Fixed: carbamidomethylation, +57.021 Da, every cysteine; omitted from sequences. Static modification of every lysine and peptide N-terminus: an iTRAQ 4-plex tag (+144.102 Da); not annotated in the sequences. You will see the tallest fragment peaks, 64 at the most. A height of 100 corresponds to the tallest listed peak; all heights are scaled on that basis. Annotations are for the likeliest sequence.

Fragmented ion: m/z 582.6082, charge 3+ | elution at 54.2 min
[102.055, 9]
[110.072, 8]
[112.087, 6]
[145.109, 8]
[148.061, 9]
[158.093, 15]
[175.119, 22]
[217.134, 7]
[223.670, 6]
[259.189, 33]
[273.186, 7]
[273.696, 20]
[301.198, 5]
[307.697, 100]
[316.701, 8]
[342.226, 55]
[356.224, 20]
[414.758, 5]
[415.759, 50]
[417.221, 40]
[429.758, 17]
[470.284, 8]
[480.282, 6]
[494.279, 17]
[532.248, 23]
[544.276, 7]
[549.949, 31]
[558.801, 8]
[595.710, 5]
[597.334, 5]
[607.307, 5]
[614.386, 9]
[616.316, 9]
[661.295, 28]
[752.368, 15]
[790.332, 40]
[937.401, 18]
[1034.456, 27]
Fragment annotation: y1 +R 175.12; y3 +QN 417.22; y4 +D 532.25; y5 +E 661.30; y6 +E 790.33; y7 +F 937.40; y8 +P 1034.46; b3++ +GKA 273.19; y1-NH3 158.09; b4-H3PO4 614.39; b4-H3PO4++ 307.70; b5-H3PO4++ 356.22; b6-H3PO4++ 429.76; b7-H3PO4++ 494.28; b8-H3PO4++ 558.80; b9-H3PO4++ 616.32; p-H3PO4+++ 549.95; imm E 102.06; imm R-NH3 112.09; whole tag 145.11
Candidates: {"GKAS[Phospho]PFEEDQNR": 0.99}
Calculated monoisotopic mass: 1744.8025 Da
Mass error: +0.1 ppm
Explained intensity: 64%
Bonds covered: 8 of 11
Source protein: Pumilio homolog 2 (Pum2, Q80U58)
Position in protein: 133-144
Observed mass: 1744.803 Da
Stretches of unproven order: G1-A3, Q10-N11

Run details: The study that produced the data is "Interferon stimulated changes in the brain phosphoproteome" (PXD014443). The analysed material came from Mus musculus. Sample conditions: material: primary astrocytes; extract: singly phosphorylated peptides; fraction: 2. Protein cleavage by trypsin. Instrument: Q Exactive.